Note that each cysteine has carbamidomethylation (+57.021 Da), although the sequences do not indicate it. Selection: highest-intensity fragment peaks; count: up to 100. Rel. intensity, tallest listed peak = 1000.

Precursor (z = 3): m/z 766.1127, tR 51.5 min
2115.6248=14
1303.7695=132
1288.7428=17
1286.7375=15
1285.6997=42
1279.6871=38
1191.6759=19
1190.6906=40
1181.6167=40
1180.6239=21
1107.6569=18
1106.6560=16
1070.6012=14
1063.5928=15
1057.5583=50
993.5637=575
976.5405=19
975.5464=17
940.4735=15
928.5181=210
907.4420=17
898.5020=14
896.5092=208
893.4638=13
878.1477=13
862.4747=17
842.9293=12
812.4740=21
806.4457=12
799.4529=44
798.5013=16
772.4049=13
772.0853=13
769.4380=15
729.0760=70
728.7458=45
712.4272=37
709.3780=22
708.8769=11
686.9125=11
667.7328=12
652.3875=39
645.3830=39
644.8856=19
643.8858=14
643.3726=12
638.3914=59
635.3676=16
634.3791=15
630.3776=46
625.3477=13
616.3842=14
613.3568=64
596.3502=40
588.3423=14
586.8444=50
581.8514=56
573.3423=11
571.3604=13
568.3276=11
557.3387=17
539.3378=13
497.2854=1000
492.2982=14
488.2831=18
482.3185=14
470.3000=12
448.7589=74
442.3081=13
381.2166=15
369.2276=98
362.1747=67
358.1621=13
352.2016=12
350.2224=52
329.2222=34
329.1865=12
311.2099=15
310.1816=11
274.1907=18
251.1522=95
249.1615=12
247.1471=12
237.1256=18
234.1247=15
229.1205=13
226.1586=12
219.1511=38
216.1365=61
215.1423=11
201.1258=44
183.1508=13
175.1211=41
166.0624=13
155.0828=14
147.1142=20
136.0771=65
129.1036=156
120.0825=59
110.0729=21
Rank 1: SKLLDKLQTYLPPSVMLPPR [0.99]
Theoretical neutral mass: 2295.3025 Da
Error: +6.0 ppm
Measured neutral mass: 2295.316 Da
Stretches of unproven order: S1-K2, Q8-T9
Fragment matches: imm Y at 136.0771, y1 at 175.1211, int. LD-CO at 201.1258, b2 at 216.1365, int. LD at 229.1205, b3-H2O at 311.2099, b3 at 329.2222, y3-NH3 at 352.2016, y3 at 369.2276, int. PPSV at 381.2166, b4 at 442.3081, y8 2+ at 448.7589, int. KLLD at 470.3000, y4 at 482.3185, y9-H2O 2+ at 488.2831, y9 2+ at 497.2854, b5 at 557.3387, b10-H2O 2+ at 586.8444, y5 at 613.3568, int. PPSVML at 625.3477, y11 2+ at 635.3676, b11-H2O 2+ at 643.3726, b11-NH3 2+ at 643.8858, b11 2+ at 652.3875, y6 at 712.4272, b7 at 798.5013, y7 at 799.4529, y14 2+ at 806.4457, y8 at 896.5092, y9-H2O at 975.5464, y9-NH3 at 976.5405, y9 at 993.5637, y10 at 1106.6560, y10 isotope at 1107.6569, b10 at 1190.6906, b11-NH3 at 1286.7375, b11 at 1303.7695

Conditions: In terms of species, the sample is from Homo sapiens. The peptides come from proteins digested with trypsin. Note that fragmentation was by HCD.